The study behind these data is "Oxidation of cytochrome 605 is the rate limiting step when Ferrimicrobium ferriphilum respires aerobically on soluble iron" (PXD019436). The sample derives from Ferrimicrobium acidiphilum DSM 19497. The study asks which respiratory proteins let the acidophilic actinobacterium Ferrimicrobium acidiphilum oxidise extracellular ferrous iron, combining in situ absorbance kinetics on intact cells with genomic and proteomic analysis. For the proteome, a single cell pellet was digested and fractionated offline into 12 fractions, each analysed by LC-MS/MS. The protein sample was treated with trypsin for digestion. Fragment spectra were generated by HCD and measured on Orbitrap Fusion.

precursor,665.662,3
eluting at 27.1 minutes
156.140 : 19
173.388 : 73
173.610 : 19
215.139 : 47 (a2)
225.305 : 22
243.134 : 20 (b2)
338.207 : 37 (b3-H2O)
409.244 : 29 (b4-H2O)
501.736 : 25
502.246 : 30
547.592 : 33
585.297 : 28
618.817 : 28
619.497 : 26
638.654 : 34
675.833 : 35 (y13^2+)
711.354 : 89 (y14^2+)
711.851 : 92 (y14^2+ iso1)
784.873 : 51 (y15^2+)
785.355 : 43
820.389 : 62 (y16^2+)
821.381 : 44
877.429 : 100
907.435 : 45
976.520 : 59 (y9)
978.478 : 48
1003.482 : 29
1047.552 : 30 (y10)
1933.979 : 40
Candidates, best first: {"EILAM(+15.99)ADSTASN(+0.98)TVEAAKR": "more likely than not"}
Neutral mass: 1993.964 Da